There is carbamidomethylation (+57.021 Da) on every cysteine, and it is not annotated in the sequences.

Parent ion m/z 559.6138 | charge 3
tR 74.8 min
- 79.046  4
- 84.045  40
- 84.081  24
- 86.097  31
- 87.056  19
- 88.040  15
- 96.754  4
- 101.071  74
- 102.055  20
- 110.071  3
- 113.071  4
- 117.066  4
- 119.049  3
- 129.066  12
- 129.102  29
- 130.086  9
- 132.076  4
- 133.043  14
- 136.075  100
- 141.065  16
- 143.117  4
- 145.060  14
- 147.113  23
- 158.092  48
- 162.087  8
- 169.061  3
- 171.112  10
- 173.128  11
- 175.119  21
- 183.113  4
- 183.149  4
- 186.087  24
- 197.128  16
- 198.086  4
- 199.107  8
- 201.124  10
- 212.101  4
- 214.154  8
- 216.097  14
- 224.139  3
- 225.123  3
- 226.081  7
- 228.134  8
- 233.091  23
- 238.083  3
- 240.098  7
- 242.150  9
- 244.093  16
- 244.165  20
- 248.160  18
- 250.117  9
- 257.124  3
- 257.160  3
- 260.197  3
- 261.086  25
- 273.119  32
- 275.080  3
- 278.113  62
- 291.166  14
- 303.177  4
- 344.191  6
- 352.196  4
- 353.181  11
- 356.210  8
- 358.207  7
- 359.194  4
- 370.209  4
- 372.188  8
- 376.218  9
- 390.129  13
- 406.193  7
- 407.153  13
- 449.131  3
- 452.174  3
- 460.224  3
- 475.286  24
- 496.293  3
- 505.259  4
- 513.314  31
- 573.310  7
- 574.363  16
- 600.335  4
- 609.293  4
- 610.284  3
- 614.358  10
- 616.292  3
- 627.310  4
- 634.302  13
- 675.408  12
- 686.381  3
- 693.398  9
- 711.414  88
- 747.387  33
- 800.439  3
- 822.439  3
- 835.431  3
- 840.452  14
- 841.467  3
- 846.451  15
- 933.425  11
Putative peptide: QLQQETNCTVVQTK
Confidence: very high
Modifications: only the fixed ones
Elemental formula: C68H117N21O26S
Monoisotopic mass: 1675.8199 Da
Bond coverage: 9 of 13
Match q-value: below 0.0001
Protein: Protein XRP2 (TRIADDRAFT_18240, B3RKH3)
Protein positions: 251-264
Observed mass: 1675.820 Da
Order taken from the database: Q1-L2, Q4-E5, T6-N7, T9-V10
Ions assigned:
| m/z | ion |
|---|---|
| 147.113 | y1 |
| 248.160 | y2 |
| 376.218 | y3 |
| 475.286 | y4 |
| 675.408 | y6 |
| 835.431 | y7 |
| 242.150 | b2 |
| 370.209 | b3 |
| 627.310 | b5 |
| 129.102 | y1-H2O |
| 130.086 | y1-NH3 |
| 358.207 | y3-H2O |
| 359.194 | y3-NH3 |
| 224.139 | b2-H2O |
| 225.123 | b2-NH3 |
| 352.196 | b3-H2O |
| 353.181 | b3-NH3 |
| 609.293 | b5-H2O |
| 610.284 | b5-NH3 |
| 101.071 | a1 |
| 214.154 | a2 |
| 460.224 | int(CTVV) |
| 84.045 | imm E-H2O |
| 84.081 | imm K-NH3 |
| 86.097 | imm L/I |
| 87.056 | imm N |
| 102.055 | imm E |
| 133.043 | imm C(cam) |
Likely interfering peptide: YNEPTPIQR (2+), giving y1 175.119, b2 278.113, y2 303.177, b3 407.153, y4 513.314, y5 614.358, y6 711.414, y7 840.452

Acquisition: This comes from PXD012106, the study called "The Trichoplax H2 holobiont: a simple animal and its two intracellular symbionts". Derived from Trichoplax sp. H2. Sample details: material: whole animals. Proteolysis was carried out with trypsin. MS/MS on Q Exactive, fragmentation by HCD.